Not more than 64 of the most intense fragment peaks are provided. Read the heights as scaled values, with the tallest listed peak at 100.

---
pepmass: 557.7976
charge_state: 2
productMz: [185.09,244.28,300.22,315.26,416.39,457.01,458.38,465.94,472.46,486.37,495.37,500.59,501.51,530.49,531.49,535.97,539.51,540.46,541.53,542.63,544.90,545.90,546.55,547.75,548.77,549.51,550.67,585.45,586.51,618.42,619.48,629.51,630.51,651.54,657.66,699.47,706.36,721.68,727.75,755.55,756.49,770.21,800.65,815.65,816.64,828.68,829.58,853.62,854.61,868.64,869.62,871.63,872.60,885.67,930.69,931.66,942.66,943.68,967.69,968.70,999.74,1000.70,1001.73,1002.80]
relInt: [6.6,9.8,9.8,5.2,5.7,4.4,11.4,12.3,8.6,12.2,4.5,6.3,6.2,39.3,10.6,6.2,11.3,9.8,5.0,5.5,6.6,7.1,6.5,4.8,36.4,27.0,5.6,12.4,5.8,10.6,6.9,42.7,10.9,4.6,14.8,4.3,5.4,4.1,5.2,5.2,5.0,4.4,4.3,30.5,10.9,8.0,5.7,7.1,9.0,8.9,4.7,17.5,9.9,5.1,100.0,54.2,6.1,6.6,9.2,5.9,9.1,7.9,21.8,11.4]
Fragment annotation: y8 = 930.69, y8 iso1 = 931.66, y6 = 629.51, y5 = 530.49, p-H2O++ = 548.77, y7 = 815.65, y9 = 1001.73, b8 = 871.63, b5 = 585.45, y8++ = 465.94, b4 = 486.37, a4 = 458.38, y9 iso1 = 1002.80, y6 iso1 = 630.51, y7 iso1 = 816.64, y5 iso1 = 531.49, b8 iso1 = 872.60, b3 = 300.22, y2 = 244.28, b8-NH3 = 854.61, b8-H2O = 853.62, b5 iso1 = 586.51, y4 = 416.39, b7 = 800.65, b6 = 699.47
ID: IADWVNTAPK
Probability correct: 99%
Alternative assignments: n/a
Modified residues: none; Chemical formula: C51H79N13O15; Precursor error: -1.1 ppm; Explained intensity: 64%; Cleavages seen: 8 of 9; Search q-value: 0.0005; Measured neutral mass: 1113.581 Da; Order not fixed by the main ion series: P9-K10

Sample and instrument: This one is from Selaginella moellendorffii. Recorded for this sample: run type: fraction series; material: green tissue; extract: native protein extract, size exclusion chromatography; fraction: SEC fraction 23. The digesting enzyme was trypsin. These spectra were measured on Orbitrap Fusion Lumos. Fragment tolerance: 0.5 m/z.